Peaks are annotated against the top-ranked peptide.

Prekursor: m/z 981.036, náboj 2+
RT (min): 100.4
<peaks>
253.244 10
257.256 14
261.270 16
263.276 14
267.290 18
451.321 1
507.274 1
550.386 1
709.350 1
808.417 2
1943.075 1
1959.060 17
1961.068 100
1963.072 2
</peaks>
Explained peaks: 451.32 -> y1; 550.39 -> y2; 507.27 -> b2; 709.35 -> b4; 808.42 -> b5; 1961.07 -> parent
Suggested sequence: (tmtpro)-SDMAVVTC(cam)GSVVK(tmtpro) [90%]
Modified residues: a TMTpro tag on the N-terminus, carbamidomethylation on C8 and a TMTpro tag on K13; Elemental formula: C71[13C]14H147N17[15N]4O26S2; Calculated mass: 1960.0619 Da; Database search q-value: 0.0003; Order taken from the database: S1-D2, M3-A4, V6-V11

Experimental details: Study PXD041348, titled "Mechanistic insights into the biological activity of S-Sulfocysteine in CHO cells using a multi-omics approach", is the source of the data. Organism: Cricetulus griseus. Sample conditions: run type: fraction series; strain: CHO-K1 GS; material: cells; extract: tryptic peptides, high pH reversed-phase fraction; fraction: fraction 3. The digesting enzyme was trypsin. Acquired on timsTOF Pro.